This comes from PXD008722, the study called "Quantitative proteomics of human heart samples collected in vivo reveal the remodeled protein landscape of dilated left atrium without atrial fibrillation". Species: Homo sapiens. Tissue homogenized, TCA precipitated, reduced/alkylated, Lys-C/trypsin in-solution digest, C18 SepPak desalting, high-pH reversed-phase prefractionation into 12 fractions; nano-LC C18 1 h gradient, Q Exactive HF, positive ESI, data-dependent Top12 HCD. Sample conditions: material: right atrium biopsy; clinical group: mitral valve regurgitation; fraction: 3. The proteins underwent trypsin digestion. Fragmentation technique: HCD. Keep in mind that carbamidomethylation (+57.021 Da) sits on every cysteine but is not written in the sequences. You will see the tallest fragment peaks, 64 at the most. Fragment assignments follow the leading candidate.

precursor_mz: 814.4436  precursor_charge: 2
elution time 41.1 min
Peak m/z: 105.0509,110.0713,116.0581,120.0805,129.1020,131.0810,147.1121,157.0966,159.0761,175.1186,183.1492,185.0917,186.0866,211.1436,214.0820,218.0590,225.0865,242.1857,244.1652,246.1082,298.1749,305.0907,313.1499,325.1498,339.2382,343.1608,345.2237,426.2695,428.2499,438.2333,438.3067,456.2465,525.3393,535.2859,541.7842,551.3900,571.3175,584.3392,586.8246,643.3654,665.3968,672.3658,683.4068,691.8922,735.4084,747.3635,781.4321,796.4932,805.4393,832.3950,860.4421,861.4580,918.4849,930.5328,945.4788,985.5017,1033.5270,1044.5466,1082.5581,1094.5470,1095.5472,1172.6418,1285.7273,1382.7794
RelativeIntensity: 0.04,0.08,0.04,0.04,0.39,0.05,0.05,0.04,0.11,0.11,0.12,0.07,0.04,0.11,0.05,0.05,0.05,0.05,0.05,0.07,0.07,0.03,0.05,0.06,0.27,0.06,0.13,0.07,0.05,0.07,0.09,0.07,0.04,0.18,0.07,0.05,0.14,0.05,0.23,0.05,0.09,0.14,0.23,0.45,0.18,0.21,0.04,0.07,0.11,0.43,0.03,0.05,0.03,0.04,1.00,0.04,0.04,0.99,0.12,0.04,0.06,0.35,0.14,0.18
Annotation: y1 +R 175.1186; y3 +GI 345.2237; y5 +PE 571.3175; y6 +T 672.3658; y7 +C 832.3950; y8 +L 945.4788; y9 +V 1044.5466; y10 +K 1172.6418; y10^2+ 586.8246; y11 +L 1285.7273; y11^2+ 643.3654; y12 +P 1382.7794; y12^2+ 691.8922; y13^2+ +S 735.4084; b2 +SA 159.0761; b3 +S 246.1082; b4 +P 343.1608; b5 +L 456.2465; b6 +K 584.3392; b7 +V 683.4068; b8 +L 796.4932; b4-H2O 325.1498; b5-H2O 438.2333; b7-H2O 665.3968; a2 131.0810; a5 428.2499; precursor-H2O^2+ 805.4393; int SP-CO 157.0966; int PL-CO 183.1492; int SP 185.0917; int PL 211.1436; int LK 242.1857; int SPL 298.1749; int PLK 339.2382; int SPLK 426.2695; int PLKV 438.3067; int PLKVL 551.3900
Peptide matches:
- SASPLKVLCTPEGIR - 0.99
Chemical formula: C70H122N20O22S; Mass error: -2.3 ppm; Matched intensity: 77%; Source protein: Myomesin-2 (MYOM2, P54296); Stretches of unproven order: S1-A2, P11-E12, G13-I14